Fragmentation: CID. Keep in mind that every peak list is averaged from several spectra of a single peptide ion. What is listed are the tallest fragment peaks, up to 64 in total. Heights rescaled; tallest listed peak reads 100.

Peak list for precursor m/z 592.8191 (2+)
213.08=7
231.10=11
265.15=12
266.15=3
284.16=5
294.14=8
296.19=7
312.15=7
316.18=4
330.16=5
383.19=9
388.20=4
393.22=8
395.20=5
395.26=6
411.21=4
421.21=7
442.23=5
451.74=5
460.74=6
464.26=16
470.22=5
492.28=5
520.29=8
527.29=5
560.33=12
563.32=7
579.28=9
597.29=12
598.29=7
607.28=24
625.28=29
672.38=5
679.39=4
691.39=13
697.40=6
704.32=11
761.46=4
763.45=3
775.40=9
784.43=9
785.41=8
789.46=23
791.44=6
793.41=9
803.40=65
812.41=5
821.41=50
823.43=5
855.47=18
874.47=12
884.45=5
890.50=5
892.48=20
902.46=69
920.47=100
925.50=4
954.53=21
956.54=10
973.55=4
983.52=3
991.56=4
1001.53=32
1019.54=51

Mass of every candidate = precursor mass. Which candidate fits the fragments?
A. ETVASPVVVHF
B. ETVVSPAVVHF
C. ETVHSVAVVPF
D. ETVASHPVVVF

D, i.e. ETVASHPVVVF.

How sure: high
Fragment assignments: 920.47 = b9, 902.46 = b9-H2O, 803.40 = b8-H2O, 1019.54 = b10, 821.41 = b8, 1001.53 = b10-H2O, 625.28 = b6, 607.28 = b6-H2O, 954.53 = y9, 892.48 = a9, 855.47 = y8, 560.33 = y5, 597.29 = a6, 265.15 = y2, 704.32 = b7-H2O, 231.10 = b2, 383.19 = b4-H2O, 793.41 = a8, 784.43 = y7, 421.21 = int. SHPV, 598.29 = a6 M+1, 213.08 = b2-H2O, 296.19 = int. PVV, 312.15 = b3-H2O, 697.40 = y6, 460.74 = b9^2, 395.26 = int. PVVV, 330.16 = b3, 451.74 = b9-H2O^2, 470.22 = b5-H2O, 395.20 = int. VASH, 991.56 = a10, 266.15 = y2 M+1